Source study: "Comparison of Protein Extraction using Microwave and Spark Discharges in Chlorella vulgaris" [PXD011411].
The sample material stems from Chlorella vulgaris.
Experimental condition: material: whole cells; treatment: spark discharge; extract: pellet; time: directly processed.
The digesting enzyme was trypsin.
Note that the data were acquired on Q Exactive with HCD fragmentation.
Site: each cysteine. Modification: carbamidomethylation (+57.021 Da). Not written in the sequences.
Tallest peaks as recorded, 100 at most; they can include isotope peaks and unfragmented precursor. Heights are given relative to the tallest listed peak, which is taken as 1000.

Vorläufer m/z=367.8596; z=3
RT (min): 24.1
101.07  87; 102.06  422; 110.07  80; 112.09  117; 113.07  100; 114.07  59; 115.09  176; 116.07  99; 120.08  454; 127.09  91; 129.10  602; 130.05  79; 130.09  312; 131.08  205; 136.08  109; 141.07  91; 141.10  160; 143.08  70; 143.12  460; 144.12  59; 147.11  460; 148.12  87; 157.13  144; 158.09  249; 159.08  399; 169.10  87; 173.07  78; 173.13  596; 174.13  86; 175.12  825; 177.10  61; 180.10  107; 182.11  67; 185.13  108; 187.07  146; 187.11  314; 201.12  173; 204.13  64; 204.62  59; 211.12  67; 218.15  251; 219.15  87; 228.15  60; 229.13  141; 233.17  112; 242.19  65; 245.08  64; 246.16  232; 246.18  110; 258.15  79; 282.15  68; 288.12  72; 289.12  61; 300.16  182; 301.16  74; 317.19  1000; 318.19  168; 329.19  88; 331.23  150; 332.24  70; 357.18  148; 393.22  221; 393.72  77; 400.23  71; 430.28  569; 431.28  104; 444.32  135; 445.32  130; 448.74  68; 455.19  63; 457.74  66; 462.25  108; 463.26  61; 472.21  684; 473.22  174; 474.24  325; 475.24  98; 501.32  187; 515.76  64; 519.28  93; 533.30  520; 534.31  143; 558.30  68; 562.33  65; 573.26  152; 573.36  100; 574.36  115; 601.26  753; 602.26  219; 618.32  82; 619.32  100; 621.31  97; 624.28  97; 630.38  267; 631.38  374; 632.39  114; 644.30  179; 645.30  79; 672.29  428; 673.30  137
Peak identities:
| m/z | ion |
|---|---|
| 175.12 | y(1)+ |
| 246.16 | y(2)+ |
| 317.19 | y(3)+ |
| 430.28 | y(4)+ |
| 501.32 | y(5)+ |
| 228.15 | b(2)+ |
| 357.18 | b(3)+ |
| 472.21 | b(4)+ |
| 601.26 | b(5)+ |
| 672.29 | b(6)+ |
| 158.09 | y(1)-NH3+ |
| 229.13 | y(2)-NH3+ |
| 211.12 | b(2)-NH3+ |
| 455.19 | b(4)-NH3+ |
| 329.19 | a(3)+ |
| 573.26 | a(5)+ |
| 644.30 | a(6)+ |
| 102.06 | E immonium |
| 112.09 | R-NH3 immonium |
| 318.19 | y(3)+ 13C |
| 431.28 | y(4)+ 13C |
| 473.22 | b(4)+ 13C |
| 602.26 | b(5)+ 13C |
| 645.30 | a(6)+ 13C |
| 673.30 | b(6)+ 13C |
Rank 1: RAEDEAIAAR
Conf.: almost certain, 99%
Alternative assignments: none
PTMs: none; Formula: C44H76N16O17; Monoisotopic mass: 1100.5574 Da; Error: -0.4 ppm; Explained intensity: 39%; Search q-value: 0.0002; Species: Chlorella vulgaris; Precursor neutral mass: 1100.557 Da